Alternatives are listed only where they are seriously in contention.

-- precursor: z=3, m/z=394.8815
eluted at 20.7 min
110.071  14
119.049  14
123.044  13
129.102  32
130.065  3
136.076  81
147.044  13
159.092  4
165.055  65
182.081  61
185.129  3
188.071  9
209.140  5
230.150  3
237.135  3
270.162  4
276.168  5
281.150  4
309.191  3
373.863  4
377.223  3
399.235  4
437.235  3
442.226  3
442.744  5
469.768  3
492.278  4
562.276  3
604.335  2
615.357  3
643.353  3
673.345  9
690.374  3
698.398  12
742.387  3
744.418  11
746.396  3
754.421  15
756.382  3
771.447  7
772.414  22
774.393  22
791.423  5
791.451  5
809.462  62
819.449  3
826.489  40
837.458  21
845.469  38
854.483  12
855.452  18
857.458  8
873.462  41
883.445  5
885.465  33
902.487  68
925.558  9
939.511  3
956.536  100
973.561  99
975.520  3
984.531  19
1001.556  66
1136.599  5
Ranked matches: {"KTKQREMVY": "good, 95%"}
PTMs: none
Calculated mass: 1181.6227 Da
Mass error: -0.0 ppm
Explained intensity: 41%
Backbone bonds with an ion: 4 of 8
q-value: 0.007
From protein: Tuberin (TSC2, P49815)
Protein positions: 782-790
Taxon: Homo sapiens
Measured neutral mass: 1181.623 Da
Peak labels: 136.076 Imm-Y | 182.081 y1 | 230.150 b2 | 281.150 y2 | 377.223 b6-H2O^2 | 442.744 b7-H2O^2 | 492.278 b8-H2O^2 | 754.421 b6-NH3 | 771.447 b6 | 885.465 b7-NH3 | 902.487 b7 | 973.561 a8 | 984.531 b8-NH3 | 1001.556 b8

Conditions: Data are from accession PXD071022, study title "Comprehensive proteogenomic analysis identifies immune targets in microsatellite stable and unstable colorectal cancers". The sample derives from Homo sapiens. Sample conditions: material: primary tumor tissue (colon); clinical group: colorectal adenocarcinoma; extract: HLA class I peptides (W6/32 immunoprecipitation). Protease digestion: not performed. Data were collected on Orbitrap Ascend.